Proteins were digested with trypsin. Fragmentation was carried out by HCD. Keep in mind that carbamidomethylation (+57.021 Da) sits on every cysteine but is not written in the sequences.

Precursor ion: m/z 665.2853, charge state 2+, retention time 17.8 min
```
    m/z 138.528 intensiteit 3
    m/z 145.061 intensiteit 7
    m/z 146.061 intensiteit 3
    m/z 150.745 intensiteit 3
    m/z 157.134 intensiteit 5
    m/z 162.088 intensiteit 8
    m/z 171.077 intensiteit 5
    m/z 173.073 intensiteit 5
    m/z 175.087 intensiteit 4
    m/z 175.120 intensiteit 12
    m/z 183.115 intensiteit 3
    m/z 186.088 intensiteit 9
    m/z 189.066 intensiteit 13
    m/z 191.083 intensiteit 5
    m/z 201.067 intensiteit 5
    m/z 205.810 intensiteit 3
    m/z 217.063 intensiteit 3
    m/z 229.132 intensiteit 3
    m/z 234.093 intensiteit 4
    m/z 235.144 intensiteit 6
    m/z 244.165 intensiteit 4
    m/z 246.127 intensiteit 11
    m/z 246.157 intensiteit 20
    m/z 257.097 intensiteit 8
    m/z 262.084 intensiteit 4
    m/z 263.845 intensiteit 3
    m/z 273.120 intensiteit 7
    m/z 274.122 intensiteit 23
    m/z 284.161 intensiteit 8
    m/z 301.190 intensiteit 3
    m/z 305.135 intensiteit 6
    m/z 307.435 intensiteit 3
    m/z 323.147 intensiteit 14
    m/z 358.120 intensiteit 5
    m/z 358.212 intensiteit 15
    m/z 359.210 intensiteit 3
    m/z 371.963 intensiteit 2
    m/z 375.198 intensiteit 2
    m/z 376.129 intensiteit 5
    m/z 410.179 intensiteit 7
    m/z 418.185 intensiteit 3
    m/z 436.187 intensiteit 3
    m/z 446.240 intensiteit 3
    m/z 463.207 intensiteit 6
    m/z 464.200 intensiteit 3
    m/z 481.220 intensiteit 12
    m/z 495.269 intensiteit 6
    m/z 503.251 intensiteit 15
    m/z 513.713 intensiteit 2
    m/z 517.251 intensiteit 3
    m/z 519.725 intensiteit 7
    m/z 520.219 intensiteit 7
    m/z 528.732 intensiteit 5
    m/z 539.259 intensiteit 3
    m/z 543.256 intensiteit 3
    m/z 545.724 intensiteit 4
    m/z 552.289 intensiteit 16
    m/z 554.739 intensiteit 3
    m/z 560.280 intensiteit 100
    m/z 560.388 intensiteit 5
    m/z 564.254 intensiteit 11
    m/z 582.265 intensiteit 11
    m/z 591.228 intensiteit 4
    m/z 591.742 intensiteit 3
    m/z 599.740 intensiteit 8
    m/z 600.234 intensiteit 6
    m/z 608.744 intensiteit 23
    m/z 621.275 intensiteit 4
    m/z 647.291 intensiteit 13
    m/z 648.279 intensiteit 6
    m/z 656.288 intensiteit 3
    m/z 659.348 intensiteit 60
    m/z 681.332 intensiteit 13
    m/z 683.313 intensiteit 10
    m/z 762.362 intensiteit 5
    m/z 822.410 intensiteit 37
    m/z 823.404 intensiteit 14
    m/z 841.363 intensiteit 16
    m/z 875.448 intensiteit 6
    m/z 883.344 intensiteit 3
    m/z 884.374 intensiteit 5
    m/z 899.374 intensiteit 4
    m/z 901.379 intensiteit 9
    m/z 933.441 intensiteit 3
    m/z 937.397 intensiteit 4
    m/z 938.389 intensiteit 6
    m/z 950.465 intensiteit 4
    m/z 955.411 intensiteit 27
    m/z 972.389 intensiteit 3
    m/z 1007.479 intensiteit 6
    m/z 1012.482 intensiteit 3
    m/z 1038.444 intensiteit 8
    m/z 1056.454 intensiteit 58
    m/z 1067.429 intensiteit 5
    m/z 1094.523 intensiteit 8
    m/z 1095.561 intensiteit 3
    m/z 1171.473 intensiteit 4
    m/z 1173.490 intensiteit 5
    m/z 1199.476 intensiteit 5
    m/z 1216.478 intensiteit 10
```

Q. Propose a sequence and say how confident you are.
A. ICTNCEGHGGPK
ID confidence: fairly high

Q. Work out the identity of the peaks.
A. y2 244.165; a2 246.127; b2 274.122; y3-NH3 284.161; y3 301.190; CTN-H2O internal 358.120; y4 358.212; CTN internal 376.129; y5 495.269; y10-H2O++ 519.725; y10-NH3++ 520.219; y10++ 528.732; y6 552.289; y11-H2O++ 599.740; y11-NH3++ 600.234; y11++ 608.744; parent-H2O++ 656.288; y7 681.332; y8 841.363; y9-H2O 937.397; y9-NH3 938.389; y9 955.411; y10-H2O 1038.444; y10 1056.454; y11-NH3 1199.476; y11 1216.478

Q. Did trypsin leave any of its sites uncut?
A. None were missed.

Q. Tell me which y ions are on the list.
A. y2, y3, y4, y5, y6, y7, y8, y9, y10 and y11.